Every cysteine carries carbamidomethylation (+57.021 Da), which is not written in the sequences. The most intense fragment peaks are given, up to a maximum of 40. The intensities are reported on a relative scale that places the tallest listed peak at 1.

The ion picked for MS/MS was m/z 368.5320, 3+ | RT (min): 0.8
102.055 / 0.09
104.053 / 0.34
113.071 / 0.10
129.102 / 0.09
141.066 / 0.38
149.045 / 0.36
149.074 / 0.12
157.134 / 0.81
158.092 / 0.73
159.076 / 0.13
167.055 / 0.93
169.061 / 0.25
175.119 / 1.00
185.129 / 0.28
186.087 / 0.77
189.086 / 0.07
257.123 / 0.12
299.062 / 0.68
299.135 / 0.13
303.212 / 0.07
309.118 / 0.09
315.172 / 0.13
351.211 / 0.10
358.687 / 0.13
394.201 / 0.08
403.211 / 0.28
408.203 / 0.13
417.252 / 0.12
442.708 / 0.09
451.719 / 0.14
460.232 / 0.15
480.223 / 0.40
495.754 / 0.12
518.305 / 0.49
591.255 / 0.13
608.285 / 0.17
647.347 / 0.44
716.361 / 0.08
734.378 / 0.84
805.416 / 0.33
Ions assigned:
102.055 → imm(E)
141.066 → int. AS-H2O
157.134 → a(2)
158.092 → y(1)-NH3
159.076 → int. AS
175.119 → y(1)
185.129 → b(2)
186.087 → int. AN
257.123 → int. ANA
303.212 → y(2)
315.172 → y(5)-H2O++
358.687 → y(6)-H2O++
403.211 → y(7)++
417.252 → y(3)
451.719 → y(8)-NH3++
460.232 → y(8)++
495.754 → y(9)++
518.305 → y(4)
647.347 → y(5)
716.361 → y(6)-H2O
734.378 → y(6)
805.416 → y(7)
Proposed sequence: LANASETNKR, probability 0.99
Calculated mass: 1102.5731 Da | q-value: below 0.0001 | Precursor neutral mass: 1102.574 Da | Stretches of unproven order: none

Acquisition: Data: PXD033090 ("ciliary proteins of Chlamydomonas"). The biological source of the sample is Chlamydomonas reinhardtii. Cilia isolated by pH shock deciliation and sucrose gradient; RIPA lysis, acetone precipitation, reduction/alkylation, trypsin digestion in SDC; nano-LC C18 (EASY-nLC1200) on Q Exactive HF-X, DDA top 20 HCD; label-free quantification. Recorded for this sample: strain: 21gr (CC-1690, mt+); genotype: wild type; material: cilia. Digestion was done with trypsin. Spectra were acquired by HCD fragmentation.